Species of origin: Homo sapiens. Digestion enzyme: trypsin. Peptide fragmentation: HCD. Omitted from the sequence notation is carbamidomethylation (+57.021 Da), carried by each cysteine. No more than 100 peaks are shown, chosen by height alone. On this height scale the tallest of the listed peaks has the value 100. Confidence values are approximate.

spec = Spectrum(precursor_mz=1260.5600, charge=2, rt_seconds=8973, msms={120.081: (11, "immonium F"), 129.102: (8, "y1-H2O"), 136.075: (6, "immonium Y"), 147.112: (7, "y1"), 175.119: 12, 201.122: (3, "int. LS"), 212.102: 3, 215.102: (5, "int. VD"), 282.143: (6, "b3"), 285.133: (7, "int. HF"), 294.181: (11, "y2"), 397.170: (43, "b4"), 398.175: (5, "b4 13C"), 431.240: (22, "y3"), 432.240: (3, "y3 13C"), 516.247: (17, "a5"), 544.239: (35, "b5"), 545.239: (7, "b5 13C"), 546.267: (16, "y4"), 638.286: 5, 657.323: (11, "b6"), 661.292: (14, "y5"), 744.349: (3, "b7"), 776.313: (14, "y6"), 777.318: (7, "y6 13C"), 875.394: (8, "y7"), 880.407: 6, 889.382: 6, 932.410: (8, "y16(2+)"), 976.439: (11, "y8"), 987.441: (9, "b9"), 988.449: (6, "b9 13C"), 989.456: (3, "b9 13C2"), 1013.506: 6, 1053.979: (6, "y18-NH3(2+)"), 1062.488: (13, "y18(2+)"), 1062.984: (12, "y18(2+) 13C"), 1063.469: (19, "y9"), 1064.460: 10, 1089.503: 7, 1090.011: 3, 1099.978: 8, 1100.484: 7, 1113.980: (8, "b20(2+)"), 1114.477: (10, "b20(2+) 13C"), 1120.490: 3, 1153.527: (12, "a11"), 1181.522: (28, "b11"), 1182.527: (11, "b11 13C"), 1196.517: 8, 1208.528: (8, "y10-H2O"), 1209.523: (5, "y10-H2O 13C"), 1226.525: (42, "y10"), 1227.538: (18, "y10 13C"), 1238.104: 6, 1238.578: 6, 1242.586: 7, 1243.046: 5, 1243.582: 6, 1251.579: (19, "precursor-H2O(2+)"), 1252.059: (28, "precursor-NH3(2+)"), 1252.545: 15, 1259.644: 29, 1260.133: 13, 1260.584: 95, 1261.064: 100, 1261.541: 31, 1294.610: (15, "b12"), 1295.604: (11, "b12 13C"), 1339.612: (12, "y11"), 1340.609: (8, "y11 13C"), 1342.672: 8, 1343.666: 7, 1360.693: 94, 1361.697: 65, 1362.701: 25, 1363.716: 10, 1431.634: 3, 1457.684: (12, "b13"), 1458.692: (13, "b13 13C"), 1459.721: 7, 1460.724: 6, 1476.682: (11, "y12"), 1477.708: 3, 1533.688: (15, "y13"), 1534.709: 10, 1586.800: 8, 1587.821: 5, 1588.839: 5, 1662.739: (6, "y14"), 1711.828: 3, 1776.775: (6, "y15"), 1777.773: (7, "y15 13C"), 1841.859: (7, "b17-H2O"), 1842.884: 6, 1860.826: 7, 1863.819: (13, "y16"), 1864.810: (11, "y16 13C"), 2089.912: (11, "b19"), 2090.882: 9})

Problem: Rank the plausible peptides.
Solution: (pyro)-QAVDFLSNEGHIYSTVDDDHFK, probability 0.99